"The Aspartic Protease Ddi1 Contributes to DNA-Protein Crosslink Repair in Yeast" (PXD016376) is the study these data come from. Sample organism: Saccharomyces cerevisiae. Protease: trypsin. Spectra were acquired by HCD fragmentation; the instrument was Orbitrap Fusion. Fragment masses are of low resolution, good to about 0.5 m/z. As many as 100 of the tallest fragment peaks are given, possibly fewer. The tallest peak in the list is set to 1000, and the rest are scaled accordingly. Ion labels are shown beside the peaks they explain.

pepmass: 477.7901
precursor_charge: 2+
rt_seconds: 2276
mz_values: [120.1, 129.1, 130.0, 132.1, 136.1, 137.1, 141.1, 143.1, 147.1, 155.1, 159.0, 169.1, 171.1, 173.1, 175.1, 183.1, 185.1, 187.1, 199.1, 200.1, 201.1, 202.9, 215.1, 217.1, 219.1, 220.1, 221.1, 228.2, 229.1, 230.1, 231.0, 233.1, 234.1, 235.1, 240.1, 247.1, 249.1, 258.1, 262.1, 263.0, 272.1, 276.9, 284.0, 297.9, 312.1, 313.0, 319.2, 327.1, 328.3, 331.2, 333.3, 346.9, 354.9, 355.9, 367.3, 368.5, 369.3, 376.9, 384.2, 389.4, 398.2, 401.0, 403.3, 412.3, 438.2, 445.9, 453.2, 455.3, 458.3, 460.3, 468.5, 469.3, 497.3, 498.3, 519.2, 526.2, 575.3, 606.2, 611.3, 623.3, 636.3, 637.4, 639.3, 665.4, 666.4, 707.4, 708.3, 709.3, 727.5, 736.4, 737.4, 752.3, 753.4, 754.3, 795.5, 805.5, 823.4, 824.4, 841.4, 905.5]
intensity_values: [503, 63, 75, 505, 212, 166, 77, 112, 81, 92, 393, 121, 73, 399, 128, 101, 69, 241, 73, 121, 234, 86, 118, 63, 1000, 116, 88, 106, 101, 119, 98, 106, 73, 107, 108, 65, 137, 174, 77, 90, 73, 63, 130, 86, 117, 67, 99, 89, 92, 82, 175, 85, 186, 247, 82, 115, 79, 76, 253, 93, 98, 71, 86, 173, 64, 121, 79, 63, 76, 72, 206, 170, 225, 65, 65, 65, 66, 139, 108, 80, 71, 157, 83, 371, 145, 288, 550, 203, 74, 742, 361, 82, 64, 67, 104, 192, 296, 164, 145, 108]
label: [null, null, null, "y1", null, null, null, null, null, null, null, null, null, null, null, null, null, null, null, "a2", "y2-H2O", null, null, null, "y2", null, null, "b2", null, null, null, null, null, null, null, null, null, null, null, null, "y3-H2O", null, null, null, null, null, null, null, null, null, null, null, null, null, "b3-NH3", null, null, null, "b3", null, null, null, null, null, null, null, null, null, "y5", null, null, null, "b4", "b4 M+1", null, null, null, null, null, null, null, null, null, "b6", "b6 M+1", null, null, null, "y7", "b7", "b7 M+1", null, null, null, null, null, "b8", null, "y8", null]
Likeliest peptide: LNRLPAASL
Chance of being right: 0.99
Modifications: none | Calculated monoisotopic mass: 953.5658 Da | Mass error: -0.2 ppm | Matched intensity: 32% | Bond coverage: 7 of 8 | Organism: Saccharomyces cerevisiae | Measured neutral mass: 953.566 Da | Order not shown by the fragments: P5-A6